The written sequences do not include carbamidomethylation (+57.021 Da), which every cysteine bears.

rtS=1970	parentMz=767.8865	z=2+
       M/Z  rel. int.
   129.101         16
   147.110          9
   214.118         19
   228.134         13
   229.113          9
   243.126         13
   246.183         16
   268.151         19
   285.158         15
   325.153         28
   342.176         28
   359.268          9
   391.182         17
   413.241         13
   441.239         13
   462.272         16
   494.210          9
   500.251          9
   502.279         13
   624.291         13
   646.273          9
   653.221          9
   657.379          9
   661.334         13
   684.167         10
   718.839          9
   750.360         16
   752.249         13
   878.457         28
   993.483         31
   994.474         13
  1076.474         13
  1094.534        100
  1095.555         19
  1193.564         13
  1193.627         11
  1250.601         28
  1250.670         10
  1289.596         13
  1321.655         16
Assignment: VNAGVTDDQFEIVK (confidence 90%)
Elemental formula: C67H107N17O24
Theoretical neutral mass: 1533.7675 Da
Explained intensity: 54%
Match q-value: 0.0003
Observed mass: 1533.758 Da
Stretches of unproven order: V1-N2, D8-E11
Fragment assignments: 129.101 = y1-H2O | 147.110 = y1 | 214.118 = b2 | 228.134 = int(AGV) | 246.183 = y2 | 285.158 = b3 | 325.153 = b4-NH3 | 342.176 = b4 | 359.268 = y3 | 441.239 = b5 | 661.334 = y12(2+) | 878.457 = y7 | 993.483 = y8 | 1094.534 = y9 | 1289.596 = b12 | 1321.655 = y12

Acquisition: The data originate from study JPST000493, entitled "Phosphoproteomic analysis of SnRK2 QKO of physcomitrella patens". Enzymatic digestion was performed using trypsin. Instrument for these spectra: TripleTOF 5600.